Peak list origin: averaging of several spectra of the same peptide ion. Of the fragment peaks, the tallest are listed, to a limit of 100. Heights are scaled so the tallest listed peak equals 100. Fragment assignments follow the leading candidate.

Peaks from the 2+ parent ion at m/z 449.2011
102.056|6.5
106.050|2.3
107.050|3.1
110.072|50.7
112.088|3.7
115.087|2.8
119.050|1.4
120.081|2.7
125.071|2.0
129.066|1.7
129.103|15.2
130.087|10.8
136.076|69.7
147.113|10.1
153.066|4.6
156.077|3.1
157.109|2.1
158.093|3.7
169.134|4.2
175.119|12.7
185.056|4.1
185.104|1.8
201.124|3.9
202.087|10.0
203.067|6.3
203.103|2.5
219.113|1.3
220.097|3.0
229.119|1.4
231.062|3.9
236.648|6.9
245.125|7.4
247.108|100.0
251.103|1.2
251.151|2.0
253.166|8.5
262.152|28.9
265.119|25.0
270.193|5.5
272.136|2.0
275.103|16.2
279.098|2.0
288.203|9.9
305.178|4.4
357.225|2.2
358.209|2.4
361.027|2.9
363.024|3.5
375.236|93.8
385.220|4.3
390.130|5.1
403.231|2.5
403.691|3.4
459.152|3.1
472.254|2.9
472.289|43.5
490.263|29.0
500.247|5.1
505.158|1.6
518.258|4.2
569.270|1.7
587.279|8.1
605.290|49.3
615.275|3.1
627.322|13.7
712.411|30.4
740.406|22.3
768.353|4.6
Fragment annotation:
106.050 y1
262.152 y2
375.236 y3
490.263 y4
605.290 y5
768.353 y6
245.125 y2-NH3
357.225 y3-H2O
358.209 y3-NH3
472.254 y4-H2O
587.279 y5-H2O
275.103 b2-H2O
390.130 b3-H2O
505.158 b4-H2O
102.056 a1
265.119 a2
201.124 internal-DI-CO
203.067 internal-DD-CO
229.119 internal-DI
231.062 internal-DD
251.103 internal-YD-CO
270.193 internal-IR
279.098 internal-YD
385.220 internal-DIR
500.247 internal-DDIR
112.088 imm(R-NH3)
136.076 imm(Y)
Best candidate: EYDDIRS
Estimated probability: 0.99
Modifications: none | Calculated mass: 896.3876 Da | Matched intensity: 48% | From protein: Uncharacterized protein YjdJ (yjdJ, P39274) | Residues: 84-90

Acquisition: The sample derives from Escherichia coli. The technique used to fragment the peptides was HCD.